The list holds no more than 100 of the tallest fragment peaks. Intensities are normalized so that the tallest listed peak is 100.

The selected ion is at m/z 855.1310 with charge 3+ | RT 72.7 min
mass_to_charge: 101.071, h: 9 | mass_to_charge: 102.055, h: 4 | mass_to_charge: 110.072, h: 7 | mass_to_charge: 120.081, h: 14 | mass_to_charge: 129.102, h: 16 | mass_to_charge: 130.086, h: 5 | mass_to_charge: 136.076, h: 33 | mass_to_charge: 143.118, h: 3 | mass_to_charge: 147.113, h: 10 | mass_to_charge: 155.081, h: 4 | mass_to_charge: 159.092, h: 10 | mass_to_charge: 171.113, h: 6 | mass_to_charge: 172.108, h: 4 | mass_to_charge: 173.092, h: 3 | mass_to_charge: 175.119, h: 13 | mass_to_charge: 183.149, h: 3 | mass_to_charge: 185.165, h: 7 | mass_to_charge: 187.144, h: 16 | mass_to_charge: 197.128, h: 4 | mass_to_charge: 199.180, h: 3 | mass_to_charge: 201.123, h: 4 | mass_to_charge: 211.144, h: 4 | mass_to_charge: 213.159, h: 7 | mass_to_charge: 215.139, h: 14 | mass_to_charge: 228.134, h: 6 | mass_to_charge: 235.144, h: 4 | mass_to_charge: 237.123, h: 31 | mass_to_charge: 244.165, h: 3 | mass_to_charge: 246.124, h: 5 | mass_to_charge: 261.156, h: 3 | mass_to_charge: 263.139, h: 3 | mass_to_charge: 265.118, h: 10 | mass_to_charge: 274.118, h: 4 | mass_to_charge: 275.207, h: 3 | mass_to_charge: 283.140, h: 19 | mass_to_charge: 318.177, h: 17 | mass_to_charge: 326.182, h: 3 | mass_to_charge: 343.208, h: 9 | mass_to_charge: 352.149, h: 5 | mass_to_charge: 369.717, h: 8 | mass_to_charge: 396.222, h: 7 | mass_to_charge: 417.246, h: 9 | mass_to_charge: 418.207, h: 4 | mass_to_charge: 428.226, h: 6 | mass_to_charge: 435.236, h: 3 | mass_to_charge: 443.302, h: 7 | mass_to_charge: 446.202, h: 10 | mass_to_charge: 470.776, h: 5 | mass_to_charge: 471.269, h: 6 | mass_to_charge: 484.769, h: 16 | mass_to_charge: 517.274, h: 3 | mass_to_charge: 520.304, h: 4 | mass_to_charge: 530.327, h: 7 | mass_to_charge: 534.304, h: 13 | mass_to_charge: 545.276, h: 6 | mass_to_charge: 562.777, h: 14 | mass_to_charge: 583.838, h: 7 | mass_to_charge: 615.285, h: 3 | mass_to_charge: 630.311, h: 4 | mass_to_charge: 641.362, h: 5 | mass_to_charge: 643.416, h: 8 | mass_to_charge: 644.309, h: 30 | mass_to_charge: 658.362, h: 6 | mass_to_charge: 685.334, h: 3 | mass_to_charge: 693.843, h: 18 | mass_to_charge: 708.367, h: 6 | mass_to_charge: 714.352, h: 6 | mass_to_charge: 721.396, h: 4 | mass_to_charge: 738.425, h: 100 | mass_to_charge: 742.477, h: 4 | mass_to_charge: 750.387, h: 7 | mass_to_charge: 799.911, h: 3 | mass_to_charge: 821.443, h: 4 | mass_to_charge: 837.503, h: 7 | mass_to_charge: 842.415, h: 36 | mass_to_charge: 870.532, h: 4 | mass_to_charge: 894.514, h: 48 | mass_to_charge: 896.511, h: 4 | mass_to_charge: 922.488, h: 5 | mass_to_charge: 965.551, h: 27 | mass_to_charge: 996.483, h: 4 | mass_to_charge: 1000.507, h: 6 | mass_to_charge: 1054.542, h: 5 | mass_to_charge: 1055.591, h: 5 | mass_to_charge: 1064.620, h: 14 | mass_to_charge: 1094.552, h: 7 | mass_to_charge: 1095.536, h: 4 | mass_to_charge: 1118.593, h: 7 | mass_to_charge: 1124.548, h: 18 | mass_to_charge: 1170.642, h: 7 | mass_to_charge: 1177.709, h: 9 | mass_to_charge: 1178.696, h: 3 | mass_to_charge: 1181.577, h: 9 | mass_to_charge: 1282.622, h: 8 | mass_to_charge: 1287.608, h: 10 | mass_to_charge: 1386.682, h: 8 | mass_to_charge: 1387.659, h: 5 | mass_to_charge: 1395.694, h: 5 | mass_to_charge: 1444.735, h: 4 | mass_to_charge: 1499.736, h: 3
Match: ATFASHVQPGQYVLVAGVPGLQPAR (near certain, 99%)
PTMs: none; Calculated monoisotopic mass: 2562.3707 Da; Protein: Indian hedgehog protein (IHH, Q14623); Species: Homo sapiens
Explained peaks:
| m/z | ion |
|---|---|
| 101.071 | Q immonium |
| 110.072 | H immonium |
| 120.081 | F immonium |
| 136.076 | Y immonium |
| 143.118 | int(VA-CO) |
| 155.081 | b2-H2O |
| 171.113 | int(VA) |
| 172.108 | y3^2+ |
| 173.092 | b2 |
| 175.119 | y1 |
| 185.165 | int(VL-CO) |
| 197.128 | int(VP) |
| 213.159 | int(VL) |
| 228.134 | int(VQ) |
| 235.144 | int(YV-CO) |
| 263.139 | int(YV) |
| 283.140 | int(QPG) |
| 326.182 | y3-NH3 |
| 343.208 | y3 |
| 369.717 | y7^2+ |
| 396.222 | int(PGLQ) |
| 446.202 | int(PGQY) |
| 471.269 | y4 |
| 562.777 | b11^2+ |
| 615.285 | b6 |
| 644.309 | b12^2+ |
| 685.334 | b13-NH3^2+ |
| 693.843 | b13^2+ |
| 714.352 | b7 |
| 721.396 | y7-NH3 |
| 738.425 | y7 |
| 750.387 | b14^2+ |
| 799.911 | b15^2+ |
| 837.503 | y8 |
| 842.415 | b8 |
| 894.514 | y9 |
| 965.551 | y10 |
| 996.483 | b10 |
| 1064.620 | y11 |
| 1124.548 | b11 |
| 1177.709 | y12 |
| 1287.608 | b12 |
| 1386.682 | b13 |
Probably co-isolated: TYSWDNAQVILVGNK/2 at m/z 854.45, with y1 147.113, y2 261.156, b2 265.118, y3 318.177, b3 352.149, y4 417.246, y5 530.327, y6 643.416, y7 742.477, y11 1170.642

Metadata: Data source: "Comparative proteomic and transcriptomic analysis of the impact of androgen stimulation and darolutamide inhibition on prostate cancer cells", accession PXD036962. Source organism: Homo sapiens. The sample: strain: VCaP; material: prostate cancer cell line. Digestion: trypsin. The instrument in this experiment was Q Exactive Plus; ions were fragmented by HCD.